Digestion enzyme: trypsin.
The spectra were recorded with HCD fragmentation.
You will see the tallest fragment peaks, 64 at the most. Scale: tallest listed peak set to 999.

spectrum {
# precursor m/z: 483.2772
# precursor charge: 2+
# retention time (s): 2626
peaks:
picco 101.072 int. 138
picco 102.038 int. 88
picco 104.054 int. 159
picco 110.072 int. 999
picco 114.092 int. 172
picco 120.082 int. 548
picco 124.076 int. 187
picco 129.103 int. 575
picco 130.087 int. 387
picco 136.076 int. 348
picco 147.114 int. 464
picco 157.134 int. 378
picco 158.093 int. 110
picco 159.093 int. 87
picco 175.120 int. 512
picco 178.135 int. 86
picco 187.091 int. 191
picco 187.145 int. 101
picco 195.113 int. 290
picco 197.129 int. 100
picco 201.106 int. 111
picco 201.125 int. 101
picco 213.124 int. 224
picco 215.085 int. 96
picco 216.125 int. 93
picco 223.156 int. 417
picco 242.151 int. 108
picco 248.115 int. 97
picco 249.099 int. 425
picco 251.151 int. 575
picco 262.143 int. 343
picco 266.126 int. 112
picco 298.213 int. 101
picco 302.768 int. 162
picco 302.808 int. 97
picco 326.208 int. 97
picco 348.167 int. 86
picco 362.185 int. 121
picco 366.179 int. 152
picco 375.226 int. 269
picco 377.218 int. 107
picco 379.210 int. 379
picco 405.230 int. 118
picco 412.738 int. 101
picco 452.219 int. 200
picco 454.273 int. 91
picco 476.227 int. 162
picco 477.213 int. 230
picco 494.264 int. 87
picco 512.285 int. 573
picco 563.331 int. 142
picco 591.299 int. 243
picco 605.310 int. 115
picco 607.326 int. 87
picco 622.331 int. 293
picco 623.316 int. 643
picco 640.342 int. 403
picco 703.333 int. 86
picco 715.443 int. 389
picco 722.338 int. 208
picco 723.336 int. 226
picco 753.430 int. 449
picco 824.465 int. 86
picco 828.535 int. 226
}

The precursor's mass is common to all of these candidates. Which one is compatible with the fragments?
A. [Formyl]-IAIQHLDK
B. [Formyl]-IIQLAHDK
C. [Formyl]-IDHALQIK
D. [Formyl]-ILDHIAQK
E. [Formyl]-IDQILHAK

Answer: A ([Formyl]-IAIQHLDK). Matched b and y ions: 12 for A, 4 for B, 3 for C, 3 for D and 3 for E.

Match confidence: highly likely
Fragment assignments: 147.114 y1+; 262.143 y2+; 375.226 y3+; 512.285 y4+; 640.342 y5+; 753.430 y6+; 377.218 y6++; 824.465 y7+; 412.738 y7++; 213.124 b2+; 326.208 b3+; 454.273 b4+; 129.103 y1-H2O+; 130.087 y1-NH3+; 622.331 y5-H2O+; 623.316 y5-NH3+; 195.113 b2-H2O+; 114.092 a1+; 298.213 a3+; 223.156 internal-HL-CO; 242.151 internal-IQ; 251.151 internal-HL; 266.126 internal-QH; 366.179 internal-HLD; 379.210 internal-IQH; 101.072 imm. Q; 110.072 imm. H